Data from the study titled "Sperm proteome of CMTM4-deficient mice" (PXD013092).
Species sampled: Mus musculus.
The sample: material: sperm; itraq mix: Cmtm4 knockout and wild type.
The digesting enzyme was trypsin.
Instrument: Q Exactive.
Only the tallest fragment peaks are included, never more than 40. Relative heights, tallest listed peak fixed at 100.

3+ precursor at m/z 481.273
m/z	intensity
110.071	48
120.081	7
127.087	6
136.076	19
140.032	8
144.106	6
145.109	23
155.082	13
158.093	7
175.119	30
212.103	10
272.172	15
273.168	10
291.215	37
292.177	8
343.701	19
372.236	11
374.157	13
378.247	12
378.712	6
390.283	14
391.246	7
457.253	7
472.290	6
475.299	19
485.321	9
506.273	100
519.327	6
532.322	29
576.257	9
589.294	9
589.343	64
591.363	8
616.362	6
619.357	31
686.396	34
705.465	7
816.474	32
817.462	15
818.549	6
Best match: [iTRAQ4plex]-FVDLHPGGPSK[iTRAQ4plex] (confident)
PTMs: an iTRAQ 4-plex tag on the N-terminus and an iTRAQ 4-plex tag on K11 | Calculated monoisotopic mass: 1440.7969 Da | Matched intensity: 66% | Backbone bonds with an ion: 10 of 10 | Precursor neutral mass: 1440.797 Da
Labelled peaks: 291.215 y1, 378.247 y2, 475.299 y3, 532.322 y4, 589.343 y5, 686.396 y6, 343.701 y6^2, 292.177 b1, 391.246 b2, 506.273 b3, 619.357 b4, 378.712 b5^2, 591.363 a4, 127.087 int. PG-28, 155.082 int. PG, 212.103 int. PGG, 110.071 imm H, 120.081 imm F, 145.109 tag ion